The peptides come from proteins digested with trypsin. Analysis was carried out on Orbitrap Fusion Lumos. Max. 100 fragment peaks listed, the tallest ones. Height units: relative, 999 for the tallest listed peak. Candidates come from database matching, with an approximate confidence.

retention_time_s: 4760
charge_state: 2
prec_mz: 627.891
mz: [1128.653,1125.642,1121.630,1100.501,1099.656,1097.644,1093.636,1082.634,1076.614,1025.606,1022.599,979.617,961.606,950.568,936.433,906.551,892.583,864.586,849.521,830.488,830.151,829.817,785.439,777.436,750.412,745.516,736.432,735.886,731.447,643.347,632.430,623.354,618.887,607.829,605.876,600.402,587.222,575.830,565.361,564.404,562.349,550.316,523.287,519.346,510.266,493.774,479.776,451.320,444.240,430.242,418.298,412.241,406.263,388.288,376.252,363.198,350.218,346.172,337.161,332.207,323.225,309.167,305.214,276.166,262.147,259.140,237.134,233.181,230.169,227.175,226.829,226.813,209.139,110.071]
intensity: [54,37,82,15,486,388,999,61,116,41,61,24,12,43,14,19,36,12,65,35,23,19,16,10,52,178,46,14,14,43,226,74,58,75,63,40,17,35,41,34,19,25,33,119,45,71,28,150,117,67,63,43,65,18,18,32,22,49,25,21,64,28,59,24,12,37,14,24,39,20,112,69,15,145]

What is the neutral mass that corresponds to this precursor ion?
The neutral mass is 1253.767 Da, from (m/z − 1.00728) × 2.

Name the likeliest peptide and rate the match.
(+304.21)-TLILFSTR (high)

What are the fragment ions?
b3 = 632.430; b4 = 745.516; b2 = 519.346; y5 = 623.354; y7 = 849.521; b1 = 406.263; tag ion = 305.214; prec-H2O++ = 618.887; y3-NH3 = 346.172; y6 = 736.432; y4 = 510.266; y2-NH3 = 259.140; b5 = 892.583; y3 = 363.198; b6 = 979.617; y2 = 276.166; b6-H2O = 961.606; a5 = 864.586

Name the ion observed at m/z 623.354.
m/z 623.354 is identified as y5, representing the last 5 residues (LFSTR), charge 1+.

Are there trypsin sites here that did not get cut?
It has none.